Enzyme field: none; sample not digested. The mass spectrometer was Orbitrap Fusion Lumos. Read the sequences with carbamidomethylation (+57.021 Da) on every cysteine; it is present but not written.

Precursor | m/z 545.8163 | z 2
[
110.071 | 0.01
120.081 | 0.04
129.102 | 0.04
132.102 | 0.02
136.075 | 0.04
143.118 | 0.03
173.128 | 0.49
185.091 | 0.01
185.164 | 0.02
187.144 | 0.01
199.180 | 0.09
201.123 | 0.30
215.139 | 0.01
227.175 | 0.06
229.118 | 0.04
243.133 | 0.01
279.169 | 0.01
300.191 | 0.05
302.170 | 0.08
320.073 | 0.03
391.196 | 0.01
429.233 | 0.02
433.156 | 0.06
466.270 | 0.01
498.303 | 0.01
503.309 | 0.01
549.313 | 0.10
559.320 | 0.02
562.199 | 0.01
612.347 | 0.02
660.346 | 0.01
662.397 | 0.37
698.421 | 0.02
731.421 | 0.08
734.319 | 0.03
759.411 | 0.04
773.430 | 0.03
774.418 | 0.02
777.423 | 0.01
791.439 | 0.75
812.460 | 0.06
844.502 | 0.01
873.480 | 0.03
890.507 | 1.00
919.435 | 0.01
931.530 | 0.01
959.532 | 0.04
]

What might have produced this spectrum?
  SLVEIRNFL (prob. 99%)

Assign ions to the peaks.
{"y7": 890.507, "y6": 791.439, "a2": 173.128, "y5": 662.397, "b2": 201.123, "y4": 549.313, "b7": 812.460, "b3": 300.191, "imm F": 120.081, "int. VE": 229.118, "b8": 959.532, "y7-NH3": 873.480, "y6-H2O": 773.430, "b4": 429.233, "y1": 132.102, "b6": 698.421, "y6-NH3": 774.418, "a8": 931.530, "int. EI": 243.133, "int. EI-CO": 215.139, "int. VEIR": 498.303, "y2": 279.169}

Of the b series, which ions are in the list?
b2, b3, b4, b6, b7 and b8.

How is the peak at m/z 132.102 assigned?
The signal at m/z 132.102 corresponds to y1, namely the last residue (L), charge 1+.

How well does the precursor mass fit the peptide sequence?
Error -0.2 ppm vs. calculated m/z 545.8164.